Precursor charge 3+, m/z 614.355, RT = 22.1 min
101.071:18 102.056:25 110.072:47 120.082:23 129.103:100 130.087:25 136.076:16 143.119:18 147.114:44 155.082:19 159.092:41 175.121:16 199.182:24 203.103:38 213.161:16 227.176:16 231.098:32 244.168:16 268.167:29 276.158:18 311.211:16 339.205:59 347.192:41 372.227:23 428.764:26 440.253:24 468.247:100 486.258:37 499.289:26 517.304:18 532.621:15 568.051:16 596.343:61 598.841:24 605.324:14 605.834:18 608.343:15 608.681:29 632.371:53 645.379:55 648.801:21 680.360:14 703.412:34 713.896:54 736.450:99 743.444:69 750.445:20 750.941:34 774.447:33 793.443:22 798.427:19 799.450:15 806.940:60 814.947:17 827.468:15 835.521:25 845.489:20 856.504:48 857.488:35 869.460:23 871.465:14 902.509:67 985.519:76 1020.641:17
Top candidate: FIRIDPGGEIETRPIK
Confidence: 90%
Matched intensity: 27%
Bond coverage: 5 of 15
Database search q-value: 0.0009
Source protein: aminodeoxychorismate synthase (DEACI_1827, A0A8S0WNA5)
Residues: 483-498
Order not shown by the fragments: F1-D5, P6-G7, G8-E9, E11-I15
Peak labels: 147.11 is y1; 743.44 is y6; 372.23 is y6++; 428.76 is y7++; 598.84 is y11++; 645.38 is b5; 799.45 is b7; 985.52 is b9; 129.10 is y1-H2O; 130.09 is y1-NH3; 605.32 is b11-H2O++; 608.34 is precursor-H2O+++; 608.68 is precursor-NH3+++; 102.06 is immonium E; 120.08 is immonium F

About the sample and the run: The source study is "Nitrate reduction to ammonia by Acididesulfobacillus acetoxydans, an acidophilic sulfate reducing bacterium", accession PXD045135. organism=Acididesulfobacillus acetoxydans. Sample conditions: strain: DSM 29876; material: cells; medium: anoxic basal medium with glycerol and yeast extract; time: mid-exponential phase; treatment: sulfate as electron acceptor (20 mM sulfate). The digesting enzyme was trypsin. Fragmentation: HCD; instrument: Orbitrap Exploris 480.